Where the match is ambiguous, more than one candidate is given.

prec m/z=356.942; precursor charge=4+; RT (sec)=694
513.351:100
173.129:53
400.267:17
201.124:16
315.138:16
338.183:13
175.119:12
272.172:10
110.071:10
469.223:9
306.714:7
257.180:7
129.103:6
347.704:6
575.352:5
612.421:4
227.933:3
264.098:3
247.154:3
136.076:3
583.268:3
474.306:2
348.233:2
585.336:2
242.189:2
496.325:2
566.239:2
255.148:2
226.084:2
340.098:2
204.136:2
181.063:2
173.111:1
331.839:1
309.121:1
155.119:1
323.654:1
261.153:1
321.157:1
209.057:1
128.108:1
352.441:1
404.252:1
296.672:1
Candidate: LRNHAYEHSLGK - probable
Modifications: none
Calculated monoisotopic mass: 1423.7320 Da
Intensity explained: 7%
Organism: Mus musculus
Precursor neutral mass: 1423.739 Da
Stretches of unproven order: L1-H4, Y6-H8, S9-L10, G11-K12
Annotation: imm. H = 110.071; y1-H2O = 129.103; imm. Y = 136.076; y2 = 204.136; b4 2+ = 261.153; precursor-H2O 4+ = 352.441; y4 = 404.252; b5 2+ = 296.672

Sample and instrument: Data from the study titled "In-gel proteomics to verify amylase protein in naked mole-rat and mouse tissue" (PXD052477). Species listed for the study: Mus musculus and Heterocephalus glaber. Sample details: extract: in-gel tryptic digest. Digestion protease: trypsin. Tandem mass spectra were obtained on Orbitrap Exploris 480 by means of HCD fragmentation.